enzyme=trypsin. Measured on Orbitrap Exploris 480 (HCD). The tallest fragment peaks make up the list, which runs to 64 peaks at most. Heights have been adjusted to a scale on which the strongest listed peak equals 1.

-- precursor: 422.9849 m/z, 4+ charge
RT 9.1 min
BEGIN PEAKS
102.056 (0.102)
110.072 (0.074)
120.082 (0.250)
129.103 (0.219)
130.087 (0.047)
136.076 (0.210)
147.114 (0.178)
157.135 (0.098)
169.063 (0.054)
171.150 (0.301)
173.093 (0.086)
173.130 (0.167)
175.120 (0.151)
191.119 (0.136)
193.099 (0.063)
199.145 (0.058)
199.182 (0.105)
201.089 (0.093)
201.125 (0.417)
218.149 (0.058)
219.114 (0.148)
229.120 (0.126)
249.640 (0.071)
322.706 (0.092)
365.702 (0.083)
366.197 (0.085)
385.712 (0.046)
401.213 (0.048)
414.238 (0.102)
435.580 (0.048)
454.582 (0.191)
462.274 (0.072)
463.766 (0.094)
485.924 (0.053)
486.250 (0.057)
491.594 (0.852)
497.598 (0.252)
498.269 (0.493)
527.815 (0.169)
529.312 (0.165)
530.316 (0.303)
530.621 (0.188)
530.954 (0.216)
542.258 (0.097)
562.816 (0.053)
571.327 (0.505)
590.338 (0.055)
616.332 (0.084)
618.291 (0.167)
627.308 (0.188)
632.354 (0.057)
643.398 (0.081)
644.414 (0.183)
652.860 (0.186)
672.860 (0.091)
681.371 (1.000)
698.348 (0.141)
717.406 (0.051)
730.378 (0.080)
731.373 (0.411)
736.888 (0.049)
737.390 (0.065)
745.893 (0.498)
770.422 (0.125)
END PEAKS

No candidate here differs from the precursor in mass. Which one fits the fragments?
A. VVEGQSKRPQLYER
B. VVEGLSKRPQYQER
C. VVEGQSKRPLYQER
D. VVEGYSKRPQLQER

It's D: VVEGYSKRPQLQER.

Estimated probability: 99%
Peak labels: [(681.371, "y11++"), (571.327, "y9++"), (745.893, "y12++"), (171.150, "a2"), (497.598, "y12+++"), (530.954, "y13+++ isotope"), (136.076, "Imm-Y"), (454.582, "y11+++"), (530.621, "y13+++"), (652.860, "y10++"), (527.815, "y8++"), (175.120, "y1"), (770.422, "y6"), (102.056, "Imm-E"), (463.766, "y7++"), (672.860, "y11-NH3++"), (737.390, "y12-H2O++ isotope"), (199.145, "b2"), (562.816, "y9-NH3++"), (736.888, "y12-H2O++"), (435.580, "y10+++"), (385.712, "y6++")]